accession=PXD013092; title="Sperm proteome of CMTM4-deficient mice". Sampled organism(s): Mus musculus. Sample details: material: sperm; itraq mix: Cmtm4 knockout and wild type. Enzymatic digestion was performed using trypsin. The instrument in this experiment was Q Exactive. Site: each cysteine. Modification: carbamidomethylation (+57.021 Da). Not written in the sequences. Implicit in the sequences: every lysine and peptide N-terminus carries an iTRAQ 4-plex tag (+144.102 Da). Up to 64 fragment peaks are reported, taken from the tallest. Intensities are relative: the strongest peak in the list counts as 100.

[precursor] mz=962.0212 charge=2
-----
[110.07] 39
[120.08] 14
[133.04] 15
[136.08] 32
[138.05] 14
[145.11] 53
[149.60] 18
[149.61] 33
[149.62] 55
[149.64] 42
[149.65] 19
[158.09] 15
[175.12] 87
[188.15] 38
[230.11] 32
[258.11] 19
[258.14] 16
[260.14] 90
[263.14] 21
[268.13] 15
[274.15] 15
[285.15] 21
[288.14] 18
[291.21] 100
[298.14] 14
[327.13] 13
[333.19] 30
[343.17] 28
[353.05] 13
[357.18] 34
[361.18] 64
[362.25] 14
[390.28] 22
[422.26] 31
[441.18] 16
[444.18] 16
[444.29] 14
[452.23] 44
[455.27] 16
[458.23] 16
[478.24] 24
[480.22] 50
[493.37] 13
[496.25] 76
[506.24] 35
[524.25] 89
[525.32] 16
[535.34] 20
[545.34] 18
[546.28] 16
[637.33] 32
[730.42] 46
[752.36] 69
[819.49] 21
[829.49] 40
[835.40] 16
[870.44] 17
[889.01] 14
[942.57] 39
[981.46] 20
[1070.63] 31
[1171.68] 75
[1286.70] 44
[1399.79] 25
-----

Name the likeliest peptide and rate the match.
DTYLDTQIVGQTGVIR
Reliability: 0.99

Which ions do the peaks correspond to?
y1 = 175.12, y4 = 444.29, y5 = 545.34, y7 = 730.42, y8 = 829.49, y9 = 942.57, y10 = 1070.63, y11 = 1171.68, y12 = 1286.70, y13 = 1399.79, b1 = 260.14, b2 = 361.18, b3 = 524.25, b4 = 637.33, b5 = 752.36, b7 = 981.46, y1-NH3 = 158.09, b2-H2O = 343.17, b3-H2O = 506.24, b6-H2O = 835.40, a2 = 333.19, a3 = 496.25, int. TQ = 230.11, int. TGV = 258.14, int. VGQ = 285.15, int. LDTQ = 458.23, imm. Y = 136.08, cleaved tag = 145.11

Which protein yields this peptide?
Transcription elongation factor SPT5 (Supt5h, O55201), residues 984 to 999.

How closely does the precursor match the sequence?
Calc. m/z 962.0188, error +2.5 ppm.